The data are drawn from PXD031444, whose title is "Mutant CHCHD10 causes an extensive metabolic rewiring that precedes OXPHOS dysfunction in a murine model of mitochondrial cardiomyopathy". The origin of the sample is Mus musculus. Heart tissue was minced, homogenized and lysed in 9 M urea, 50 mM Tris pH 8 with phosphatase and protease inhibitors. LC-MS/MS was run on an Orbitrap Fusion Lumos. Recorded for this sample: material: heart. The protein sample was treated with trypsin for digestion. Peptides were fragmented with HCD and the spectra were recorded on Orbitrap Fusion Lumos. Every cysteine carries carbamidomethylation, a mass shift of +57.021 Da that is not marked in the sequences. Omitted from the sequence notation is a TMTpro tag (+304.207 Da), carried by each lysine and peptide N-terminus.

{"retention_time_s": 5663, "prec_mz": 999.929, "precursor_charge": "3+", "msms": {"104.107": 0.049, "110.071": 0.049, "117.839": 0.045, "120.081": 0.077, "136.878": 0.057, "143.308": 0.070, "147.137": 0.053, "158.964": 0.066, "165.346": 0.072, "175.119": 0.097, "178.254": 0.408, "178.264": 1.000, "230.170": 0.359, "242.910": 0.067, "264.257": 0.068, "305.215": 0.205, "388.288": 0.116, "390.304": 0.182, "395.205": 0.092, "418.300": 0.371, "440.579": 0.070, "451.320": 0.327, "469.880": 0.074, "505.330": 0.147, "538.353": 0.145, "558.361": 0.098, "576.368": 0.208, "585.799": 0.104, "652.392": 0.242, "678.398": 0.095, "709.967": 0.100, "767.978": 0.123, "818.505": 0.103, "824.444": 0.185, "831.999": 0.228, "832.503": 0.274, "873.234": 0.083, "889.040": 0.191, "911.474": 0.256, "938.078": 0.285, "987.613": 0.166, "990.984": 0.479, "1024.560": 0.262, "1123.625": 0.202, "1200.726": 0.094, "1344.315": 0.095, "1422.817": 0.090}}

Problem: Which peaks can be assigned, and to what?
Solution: 451.320 y1 +K, 538.353 y2 +S, 652.392 y3 +N, 824.444 y5 +GD, 911.474 y6 +S, 1024.560 y7 +L, 1123.625 y8 +V, 418.300 b1 +I, 505.330 b2 +S, 576.368 b3 +A, 709.967 b8²⁺, 831.999 b10²⁺ +DE, 938.078 b12²⁺ +IV, 987.613 b13²⁺ +V, 558.361 b3-H2O, 390.304 a1, 305.215 cleaved tag, 832.503 b10²⁺ iso1

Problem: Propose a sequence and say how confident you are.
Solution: {"ISAPLTKVDEIVVLSGDNSK": 0.99}

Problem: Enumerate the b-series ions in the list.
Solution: b1, b2, b3, b8, b10, b12 and b13.

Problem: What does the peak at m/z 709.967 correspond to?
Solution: The ion b8²⁺ gives the peak at m/z 709.967; it corresponds to the first 8 residues (ISAPLTKV), charge 2+.